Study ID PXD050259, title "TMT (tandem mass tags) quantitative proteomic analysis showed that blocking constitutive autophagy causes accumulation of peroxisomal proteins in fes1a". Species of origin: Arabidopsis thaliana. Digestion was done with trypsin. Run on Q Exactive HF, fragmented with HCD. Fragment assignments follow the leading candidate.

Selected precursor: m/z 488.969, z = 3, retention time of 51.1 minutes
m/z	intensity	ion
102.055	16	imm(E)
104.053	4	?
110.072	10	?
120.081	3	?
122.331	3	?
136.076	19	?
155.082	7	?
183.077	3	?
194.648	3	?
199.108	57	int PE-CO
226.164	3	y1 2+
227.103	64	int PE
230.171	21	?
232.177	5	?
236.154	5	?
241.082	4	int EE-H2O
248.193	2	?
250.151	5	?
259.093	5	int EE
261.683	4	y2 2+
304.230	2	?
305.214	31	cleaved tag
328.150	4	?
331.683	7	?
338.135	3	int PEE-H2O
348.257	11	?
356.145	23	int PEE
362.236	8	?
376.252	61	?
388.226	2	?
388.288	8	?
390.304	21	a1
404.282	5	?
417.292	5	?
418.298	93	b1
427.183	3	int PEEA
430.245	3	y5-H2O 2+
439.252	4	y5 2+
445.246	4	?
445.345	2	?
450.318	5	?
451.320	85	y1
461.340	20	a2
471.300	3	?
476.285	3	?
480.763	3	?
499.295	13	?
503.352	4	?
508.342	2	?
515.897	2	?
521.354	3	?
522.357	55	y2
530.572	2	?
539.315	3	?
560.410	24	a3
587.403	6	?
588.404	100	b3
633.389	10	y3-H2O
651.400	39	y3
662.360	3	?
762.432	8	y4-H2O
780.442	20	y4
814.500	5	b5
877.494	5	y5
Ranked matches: {"[TMTpro]-LAVPEEAK[TMTpro]": "very strong, 99%"}
Mods: a TMTpro tag on the N-terminus and a TMTpro tag on K8
Molecular formula: C54[13C]14H115N11[15N]4O19
Calculated monoisotopic mass: 1463.8845 Da
Matched intensity: 73%
Precursor neutral mass: 1463.885 Da